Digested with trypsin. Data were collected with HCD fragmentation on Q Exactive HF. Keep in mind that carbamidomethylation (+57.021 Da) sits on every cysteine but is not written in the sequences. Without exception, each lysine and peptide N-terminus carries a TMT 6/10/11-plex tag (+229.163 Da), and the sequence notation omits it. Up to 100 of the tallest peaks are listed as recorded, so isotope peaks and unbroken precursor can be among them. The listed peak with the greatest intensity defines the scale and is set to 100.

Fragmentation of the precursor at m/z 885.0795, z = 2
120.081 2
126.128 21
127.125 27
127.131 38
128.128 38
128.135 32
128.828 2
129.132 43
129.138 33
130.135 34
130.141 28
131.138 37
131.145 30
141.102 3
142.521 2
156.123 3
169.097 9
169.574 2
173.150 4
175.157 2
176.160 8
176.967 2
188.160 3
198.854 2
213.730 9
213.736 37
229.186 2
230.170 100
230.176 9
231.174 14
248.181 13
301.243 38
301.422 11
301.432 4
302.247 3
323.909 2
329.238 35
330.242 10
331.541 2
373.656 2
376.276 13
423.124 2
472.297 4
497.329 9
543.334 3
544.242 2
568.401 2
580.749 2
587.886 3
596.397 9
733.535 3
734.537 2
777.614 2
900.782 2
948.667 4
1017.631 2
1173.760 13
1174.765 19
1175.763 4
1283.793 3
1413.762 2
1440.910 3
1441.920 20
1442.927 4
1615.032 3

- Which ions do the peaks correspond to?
  376.276 is y1, 733.535 is y2, 1173.760 is y6, 1440.910 is y9, 329.238 is b1, 497.329 is b3, 596.397 is b4, 301.243 is a1, 568.401 is a4, 230.170 is whole tag, 126.128 is reporter, 127.125 is reporter, 127.131 is reporter, 128.128 is reporter, 128.135 is reporter, 129.132 is reporter, 129.138 is reporter, 130.135 is reporter, 130.141 is reporter, 131.138 is reporter, 131.145 is reporter, 231.174 is whole tag isotope, 302.247 is a1 isotope, 330.242 is b1 isotope, 734.537 is y2 isotope

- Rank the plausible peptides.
  - VPAVPETLKK (confidence 0.98)

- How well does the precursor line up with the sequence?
  The m/z should be 885.0788 in theory, so the error is +0.8 ppm.

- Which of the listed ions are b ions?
  b1, b3 and b4.